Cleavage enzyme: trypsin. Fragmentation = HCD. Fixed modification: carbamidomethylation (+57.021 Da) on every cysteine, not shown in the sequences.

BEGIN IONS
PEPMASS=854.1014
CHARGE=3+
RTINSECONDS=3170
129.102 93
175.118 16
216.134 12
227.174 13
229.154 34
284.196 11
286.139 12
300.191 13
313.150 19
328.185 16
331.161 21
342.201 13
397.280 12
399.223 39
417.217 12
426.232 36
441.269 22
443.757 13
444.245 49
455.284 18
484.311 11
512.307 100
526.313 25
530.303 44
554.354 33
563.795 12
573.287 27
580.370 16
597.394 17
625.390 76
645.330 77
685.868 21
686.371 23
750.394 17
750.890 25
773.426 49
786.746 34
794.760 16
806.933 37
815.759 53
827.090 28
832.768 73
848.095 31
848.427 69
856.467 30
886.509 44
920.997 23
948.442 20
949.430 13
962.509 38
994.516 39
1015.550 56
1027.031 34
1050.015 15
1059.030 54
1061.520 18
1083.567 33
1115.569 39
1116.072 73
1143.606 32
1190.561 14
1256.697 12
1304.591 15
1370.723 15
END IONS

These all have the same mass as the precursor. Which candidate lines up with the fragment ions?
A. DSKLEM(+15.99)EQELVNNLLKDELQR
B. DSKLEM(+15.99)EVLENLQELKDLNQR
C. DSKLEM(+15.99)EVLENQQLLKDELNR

Answer: B
Totals of matched b and y ions: 9 for A, 26 for B and 18 for C.

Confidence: 99%
Interpreted peaks:
175.118  y1
216.134  internal-SK
313.150  b3-18
331.161  b3
342.201  internal-EVL
417.217  y3
426.232  b4-18
443.757  y7^2
444.245  b4
530.303  y4
563.795  y9-17^2
573.287  b5
645.330  y5
685.868  y11^2
686.371  y11^2 M+1
750.394  y12^2
750.890  y12^2 M+1
773.426  y6
786.746  y19^3
806.933  y13^2
815.759  y20^3
832.768  parent-64^3
848.095  parent-18^3
848.427  parent-17^3
856.467  y14^2
886.509  y7
920.997  y15^2
948.442  b8
962.509  y16-64^2
994.516  y16^2
1015.550  y8
1027.031  y17-64^2
1050.015  y17-18^2
1059.030  y17^2
1061.520  b9
1083.567  y18-64^2
1115.569  y18^2
1116.072  y18^2 M+1
1143.606  y9
1190.561  b10
1256.697  y10
1304.591  b11
1370.723  y11